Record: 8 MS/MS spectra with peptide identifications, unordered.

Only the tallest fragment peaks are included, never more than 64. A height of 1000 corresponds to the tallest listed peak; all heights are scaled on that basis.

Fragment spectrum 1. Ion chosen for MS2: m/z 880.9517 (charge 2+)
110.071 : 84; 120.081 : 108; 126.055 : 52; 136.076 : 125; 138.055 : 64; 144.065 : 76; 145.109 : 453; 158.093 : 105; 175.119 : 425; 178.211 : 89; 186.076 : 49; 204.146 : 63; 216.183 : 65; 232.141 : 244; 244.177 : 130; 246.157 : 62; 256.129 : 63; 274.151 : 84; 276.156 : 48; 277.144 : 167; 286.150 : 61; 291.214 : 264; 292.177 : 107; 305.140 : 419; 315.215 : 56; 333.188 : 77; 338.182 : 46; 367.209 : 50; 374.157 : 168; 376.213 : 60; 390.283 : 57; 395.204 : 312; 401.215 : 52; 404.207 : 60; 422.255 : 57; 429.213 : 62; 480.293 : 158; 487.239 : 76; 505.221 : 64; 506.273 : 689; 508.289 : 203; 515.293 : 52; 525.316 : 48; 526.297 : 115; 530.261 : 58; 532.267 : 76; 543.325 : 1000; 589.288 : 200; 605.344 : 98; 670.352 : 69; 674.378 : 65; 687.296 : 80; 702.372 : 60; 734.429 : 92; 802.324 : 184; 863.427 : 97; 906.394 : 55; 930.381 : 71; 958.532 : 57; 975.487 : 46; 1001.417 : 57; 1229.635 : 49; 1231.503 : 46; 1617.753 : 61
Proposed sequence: (+144.10)-C(+57.02)VQGILQC(+57.02)DPGTIR (prob. 0.99)
Formula: C70[13C]3H125N22[15N]O23S2; Share of listed intensity explained: 41%; Species: Mus musculus; Residues the ladder does not order: L6-D9, P10-I13
Peak annotations: 543.325 (y5), 145.109 (whole tag), 175.119 (y1), 305.140 (b1), 589.288 (b4), 277.144 (a1), 526.297 (y5-NH3), 158.093 (y1-NH3), 532.267 (b3), 674.378 (a5), 256.129 (internal PGT), 404.207 (b2), 376.213 (a2), 702.372 (b5), 530.261 (y9 2+), 1229.635 (y11), 525.316 (y5-H2O)

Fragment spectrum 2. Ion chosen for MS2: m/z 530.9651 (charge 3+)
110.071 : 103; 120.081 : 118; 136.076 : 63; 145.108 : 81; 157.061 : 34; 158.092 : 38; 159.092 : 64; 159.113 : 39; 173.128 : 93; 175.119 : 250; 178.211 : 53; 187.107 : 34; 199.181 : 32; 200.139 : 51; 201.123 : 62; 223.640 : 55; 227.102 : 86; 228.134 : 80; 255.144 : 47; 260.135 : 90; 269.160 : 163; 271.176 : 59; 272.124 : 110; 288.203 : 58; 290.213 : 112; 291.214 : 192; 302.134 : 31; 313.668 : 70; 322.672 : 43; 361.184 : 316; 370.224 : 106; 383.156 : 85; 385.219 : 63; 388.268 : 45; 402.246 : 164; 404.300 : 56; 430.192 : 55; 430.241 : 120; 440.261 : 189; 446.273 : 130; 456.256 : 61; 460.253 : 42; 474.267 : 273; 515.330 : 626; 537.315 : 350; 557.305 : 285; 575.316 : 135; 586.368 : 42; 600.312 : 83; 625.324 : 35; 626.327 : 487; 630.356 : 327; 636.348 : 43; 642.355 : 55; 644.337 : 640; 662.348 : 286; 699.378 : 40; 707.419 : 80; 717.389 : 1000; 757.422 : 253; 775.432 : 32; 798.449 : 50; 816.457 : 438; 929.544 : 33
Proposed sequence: (+144.10)-DTITSIVSDLNIR (prob. 0.99)
Formula: C65[13C]3H119N18[15N]O24; Share of listed intensity explained: 66%; Species: Mus musculus; Residues the ladder does not order: none
Peak annotations: 717.389 (y6), 644.337 (b5-H2O), 515.330 (y4), 816.457 (y7), 630.356 (y5), 361.184 (b2), 662.348 (b5), 557.305 (b4-H2O), 474.267 (b3), 757.422 (b6-H2O), 175.119 (y1), 402.246 (y3), 575.316 (b4), 446.273 (a3), 173.128 (internal SI-CO), 260.135 (b1), 145.108 (whole tag), 228.134 (internal LN), 385.219 (y3-NH3), 201.123 (internal SI), 456.256 (b3-H2O), 271.176 (y2-NH3), 288.203 (y2), 430.192 (internal SDLN), 200.139 (internal LN-CO), 798.449 (y7-H2O), 699.378 (y6-H2O), 159.113 (internal VS-CO), 158.092 (y1-NH3), 187.107 (internal VS), 929.544 (y8), 775.432 (b6), 302.134 (internal VSD)

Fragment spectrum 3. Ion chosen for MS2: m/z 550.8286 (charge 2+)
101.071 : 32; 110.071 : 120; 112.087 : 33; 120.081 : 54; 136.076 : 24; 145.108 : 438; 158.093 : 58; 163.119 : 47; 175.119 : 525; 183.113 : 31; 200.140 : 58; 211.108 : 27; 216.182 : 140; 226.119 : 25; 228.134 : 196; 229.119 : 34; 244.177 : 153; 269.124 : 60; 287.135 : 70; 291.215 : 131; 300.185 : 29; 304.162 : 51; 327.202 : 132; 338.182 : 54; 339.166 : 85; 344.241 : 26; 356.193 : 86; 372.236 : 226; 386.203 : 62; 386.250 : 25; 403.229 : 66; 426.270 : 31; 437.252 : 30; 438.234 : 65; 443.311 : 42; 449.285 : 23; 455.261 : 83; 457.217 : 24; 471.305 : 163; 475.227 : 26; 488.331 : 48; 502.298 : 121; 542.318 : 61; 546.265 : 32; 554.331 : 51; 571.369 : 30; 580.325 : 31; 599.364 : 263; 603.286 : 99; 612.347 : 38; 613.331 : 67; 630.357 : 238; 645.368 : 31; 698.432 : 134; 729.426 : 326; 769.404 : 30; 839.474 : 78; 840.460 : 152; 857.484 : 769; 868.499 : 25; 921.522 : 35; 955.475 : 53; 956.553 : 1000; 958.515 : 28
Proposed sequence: (+144.10)-VQVQVVER (prob. 0.99)
Formula: C45[13C]3H85N14[15N]O14; Share of listed intensity explained: 68%; Species: Mus musculus; Residues the ladder does not order: none
Peak annotations: 857.484 (y7), 175.119 (y1), 145.108 (whole tag), 729.426 (y6), 599.364 (b4), 630.357 (y5), 372.236 (b2), 228.134 (internal QV), 471.305 (b3), 244.177 (b1), 840.460 (y7-NH3), 216.182 (a1), 698.432 (b5), 327.202 (internal VQV), 502.298 (y4), 356.193 (internal QVQ), 455.261 (internal QVQV), 839.474 (y7-H2O), 287.135 (y2-NH3), 613.331 (y5-NH3), 403.229 (y3), 386.203 (y3-NH3), 542.318 (precursor-NH3 2+), 158.093 (y1-NH3), 200.140 (internal QV-CO), 304.162 (y2), 443.311 (a3), 612.347 (y5-H2O), 229.119 (internal VE), 112.087 (immonium R-NH3), 101.071 (immonium Q), 426.270 (internal VQVV), 571.369 (a4), 211.108 (internal VE-H2O), 344.241 (a2)

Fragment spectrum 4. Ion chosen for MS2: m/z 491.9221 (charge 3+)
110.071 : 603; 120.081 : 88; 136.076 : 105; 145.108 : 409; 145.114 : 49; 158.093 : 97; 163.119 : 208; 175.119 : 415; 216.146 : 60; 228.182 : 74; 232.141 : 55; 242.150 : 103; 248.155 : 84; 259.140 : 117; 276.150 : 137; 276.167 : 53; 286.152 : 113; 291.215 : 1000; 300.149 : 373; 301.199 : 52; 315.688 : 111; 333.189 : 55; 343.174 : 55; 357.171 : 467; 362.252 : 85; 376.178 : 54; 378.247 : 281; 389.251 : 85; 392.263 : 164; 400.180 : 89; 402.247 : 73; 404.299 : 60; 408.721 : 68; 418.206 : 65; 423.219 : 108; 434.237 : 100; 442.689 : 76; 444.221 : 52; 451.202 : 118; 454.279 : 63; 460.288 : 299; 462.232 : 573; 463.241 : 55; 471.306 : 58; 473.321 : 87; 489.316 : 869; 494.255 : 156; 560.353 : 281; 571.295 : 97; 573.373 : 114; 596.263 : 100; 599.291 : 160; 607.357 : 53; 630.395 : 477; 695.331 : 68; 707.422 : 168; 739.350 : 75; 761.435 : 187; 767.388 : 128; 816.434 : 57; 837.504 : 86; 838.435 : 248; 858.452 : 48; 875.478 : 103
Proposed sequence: (+144.10)-STEHNMGLALTR (prob. 0.99)
Formula: C58[13C]3H104N19[15N]O20S; Share of listed intensity explained: 48%; Species: Mus musculus; Residues the ladder does not order: none
Peak annotations: 110.071 (immonium H), 462.232 (b3), 630.395 (y6), 357.171 (b5 2+), 175.119 (y1), 145.108 (whole tag), 300.149 (b4 2+), 460.288 (y4), 761.435 (y7), 599.291 (b4), 451.202 (b7 2+), 259.140 (y2-NH3), 573.373 (y5), 875.478 (y8), 242.150 (internal GLA), 434.237 (a3), 571.295 (y10 2+), 158.093 (y1-NH3), 389.251 (y3), 442.689 (b7-NH3 2+), 333.189 (b2), 232.141 (b1), 276.167 (y2), 444.221 (b3-H2O), 858.452 (y8-NH3)

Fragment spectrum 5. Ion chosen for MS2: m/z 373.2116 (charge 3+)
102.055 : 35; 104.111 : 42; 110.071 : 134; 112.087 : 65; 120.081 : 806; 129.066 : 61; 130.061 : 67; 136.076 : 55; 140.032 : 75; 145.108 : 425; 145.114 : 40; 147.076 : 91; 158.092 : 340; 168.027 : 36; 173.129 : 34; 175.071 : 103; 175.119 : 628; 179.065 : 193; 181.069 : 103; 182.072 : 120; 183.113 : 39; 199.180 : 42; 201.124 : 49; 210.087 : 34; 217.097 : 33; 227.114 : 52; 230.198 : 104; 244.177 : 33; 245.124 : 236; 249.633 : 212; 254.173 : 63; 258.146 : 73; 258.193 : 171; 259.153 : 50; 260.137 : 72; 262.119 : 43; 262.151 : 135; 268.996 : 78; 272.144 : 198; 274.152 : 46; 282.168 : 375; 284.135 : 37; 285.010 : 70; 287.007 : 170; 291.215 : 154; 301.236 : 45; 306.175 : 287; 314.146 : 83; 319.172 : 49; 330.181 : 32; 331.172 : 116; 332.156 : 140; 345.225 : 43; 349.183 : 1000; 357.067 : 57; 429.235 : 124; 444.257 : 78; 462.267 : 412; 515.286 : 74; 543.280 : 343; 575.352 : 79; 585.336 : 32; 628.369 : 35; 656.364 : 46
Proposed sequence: (+144.10)-HFNLLSSR (prob. 0.99)
Formula: C47[13C]3H80N15[15N]O13; Share of listed intensity explained: 68%; Species: Mus musculus; Residues the ladder does not order: none
Peak annotations: 349.183 (y3), 120.081 (immonium F), 175.119 (y1), 145.108 (whole tag), 462.267 (y4), 282.168 (b1), 543.280 (b3), 158.092 (y1-NH3), 245.124 (y2-NH3), 272.144 (b3 2+), 332.156 (y3-NH3), 262.151 (y2), 110.071 (immonium H), 429.235 (b2), 331.172 (y3-H2O), 175.071 (internal SS), 147.076 (internal SS-CO), 575.352 (y5), 444.257 (y4-H2O), 515.286 (a3), 112.087 (immonium R-NH3), 254.173 (a1), 201.124 (internal LS), 656.364 (b4), 262.119 (internal FN), 183.113 (internal LS-H2O), 628.369 (a4), 173.129 (internal LS-CO)

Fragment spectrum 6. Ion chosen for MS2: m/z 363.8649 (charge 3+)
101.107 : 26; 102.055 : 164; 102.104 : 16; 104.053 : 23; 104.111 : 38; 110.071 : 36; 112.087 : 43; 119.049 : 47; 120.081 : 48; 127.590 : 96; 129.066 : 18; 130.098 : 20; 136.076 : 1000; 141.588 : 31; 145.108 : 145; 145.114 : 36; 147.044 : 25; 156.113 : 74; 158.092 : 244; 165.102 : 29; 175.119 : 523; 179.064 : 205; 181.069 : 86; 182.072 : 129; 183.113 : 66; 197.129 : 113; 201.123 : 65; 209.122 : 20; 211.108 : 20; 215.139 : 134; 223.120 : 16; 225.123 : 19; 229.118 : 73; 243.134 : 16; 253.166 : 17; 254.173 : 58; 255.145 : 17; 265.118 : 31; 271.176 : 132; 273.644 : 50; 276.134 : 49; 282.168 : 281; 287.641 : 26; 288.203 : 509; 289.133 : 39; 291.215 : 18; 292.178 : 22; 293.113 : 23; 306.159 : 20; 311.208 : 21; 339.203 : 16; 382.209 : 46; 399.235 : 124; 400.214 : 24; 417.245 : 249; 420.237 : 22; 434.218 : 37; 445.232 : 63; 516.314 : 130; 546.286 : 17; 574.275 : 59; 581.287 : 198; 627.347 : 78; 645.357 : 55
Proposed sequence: (+144.10)-HYEVEIR (prob. 0.99)
Formula: C46[13C]3H76N13[15N]O14; Share of listed intensity explained: 72%; Species: Mus musculus; Residues the ladder does not order: none
Peak annotations: 136.076 (immonium Y), 175.119 (y1), 288.203 (y2), 282.168 (b1), 417.245 (y3), 158.092 (y1-NH3), 102.055 (immonium E), 145.108 (whole tag), 215.139 (internal EI-CO), 271.176 (y2-NH3), 516.314 (y4), 399.235 (y3-H2O), 627.347 (y5-H2O), 229.118 (internal EV), 201.123 (internal EV-CO), 445.232 (b2), 574.275 (b3), 254.173 (a1), 645.357 (y5), 112.087 (immonium R-NH3), 110.071 (immonium H), 265.118 (internal YE-CO), 141.588 (b1 2+), 287.641 (b3 2+), 293.113 (internal YE), 211.108 (internal EV-H2O), 225.123 (internal EI-H2O), 243.134 (internal EI), 223.120 (b2 2+)

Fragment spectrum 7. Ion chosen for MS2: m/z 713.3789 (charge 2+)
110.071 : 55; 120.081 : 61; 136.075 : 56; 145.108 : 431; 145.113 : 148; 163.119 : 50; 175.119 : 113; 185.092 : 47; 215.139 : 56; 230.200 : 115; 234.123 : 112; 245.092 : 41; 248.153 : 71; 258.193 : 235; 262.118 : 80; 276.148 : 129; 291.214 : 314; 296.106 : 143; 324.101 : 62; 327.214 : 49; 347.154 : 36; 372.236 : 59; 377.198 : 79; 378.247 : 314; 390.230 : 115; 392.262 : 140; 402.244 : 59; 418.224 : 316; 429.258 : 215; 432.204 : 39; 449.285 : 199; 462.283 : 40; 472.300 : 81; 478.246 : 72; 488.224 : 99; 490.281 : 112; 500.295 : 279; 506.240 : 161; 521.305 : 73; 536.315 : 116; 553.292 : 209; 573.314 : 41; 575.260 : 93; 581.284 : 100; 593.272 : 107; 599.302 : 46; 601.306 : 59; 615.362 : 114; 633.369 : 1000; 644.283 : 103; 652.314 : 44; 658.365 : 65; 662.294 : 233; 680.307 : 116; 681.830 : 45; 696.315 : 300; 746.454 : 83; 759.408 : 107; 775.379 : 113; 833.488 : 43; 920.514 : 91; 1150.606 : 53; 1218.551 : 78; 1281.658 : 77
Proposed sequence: (+144.10)-MTESSLPSASK(+144.10) (prob. 0.99)
Formula: C54[13C]6H104N14[15N]2O21S; Share of listed intensity explained: 50%; Species: Mus musculus; Residues the ladder does not order: none
Peak annotations: 633.369 (y5), 145.108 (whole tag), 291.214 (y1), 378.247 (y2), 662.294 (b5-H2O), 449.285 (y3), 506.240 (b3), 276.148 (b1), 536.315 (y4), 680.307 (b5), 615.362 (y5-H2O), 775.379 (b6-H2O), 593.272 (b4), 488.224 (b3-H2O), 575.260 (b4-H2O), 920.514 (y8), 746.454 (y6), 377.198 (b2), 478.246 (a3), 248.153 (a1), 1150.606 (y10), 185.092 (internal PS), 652.314 (a5), 833.488 (y7)

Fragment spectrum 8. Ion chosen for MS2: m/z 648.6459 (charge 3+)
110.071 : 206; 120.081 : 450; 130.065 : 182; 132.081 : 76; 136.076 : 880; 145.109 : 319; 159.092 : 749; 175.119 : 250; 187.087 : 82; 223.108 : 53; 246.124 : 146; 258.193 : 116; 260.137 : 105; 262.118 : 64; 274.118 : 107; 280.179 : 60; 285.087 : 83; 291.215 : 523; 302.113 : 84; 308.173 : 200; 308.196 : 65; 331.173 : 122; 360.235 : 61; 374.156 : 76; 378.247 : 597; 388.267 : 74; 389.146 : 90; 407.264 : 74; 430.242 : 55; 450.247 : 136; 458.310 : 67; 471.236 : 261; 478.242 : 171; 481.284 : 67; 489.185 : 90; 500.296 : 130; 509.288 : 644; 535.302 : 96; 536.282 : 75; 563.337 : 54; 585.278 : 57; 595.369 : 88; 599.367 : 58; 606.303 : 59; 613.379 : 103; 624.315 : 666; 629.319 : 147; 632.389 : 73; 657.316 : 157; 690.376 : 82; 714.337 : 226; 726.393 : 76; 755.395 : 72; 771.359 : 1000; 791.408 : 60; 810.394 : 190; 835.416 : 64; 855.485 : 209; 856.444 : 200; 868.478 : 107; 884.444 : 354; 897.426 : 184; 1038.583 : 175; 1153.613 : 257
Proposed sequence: (+144.10)-YYWGGLYSWDMSK(+144.10) (prob. 0.99)
Formula: C88[13C]6H126N18[15N]2O23S; Share of listed intensity explained: 64%; Species: Mus musculus; Residues the ladder does not order: none
Peak annotations: 771.359 (b5), 136.076 (immonium Y), 159.092 (immonium W), 624.315 (y4), 509.288 (y3), 378.247 (y2), 291.215 (y1), 884.444 (b6), 145.109 (whole tag), 471.236 (b2), 714.337 (b4), 856.444 (a6), 308.173 (b1), 810.394 (y5), 897.426 (y6), 657.316 (b3), 629.319 (a3), 246.124 (internal SW-CO), 274.118 (internal SW), 389.146 (internal SWD), 302.113 (internal WD), 360.235 (y2-H2O), 280.179 (a1), 606.303 (y4-H2O)

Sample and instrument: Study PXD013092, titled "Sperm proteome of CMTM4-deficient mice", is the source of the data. Organism(s): Mus musculus. The sample: material: sperm; itraq mix: Cmtm4 knockout and wild type. Digestion: trypsin. Instrument of acquisition: Q Exactive.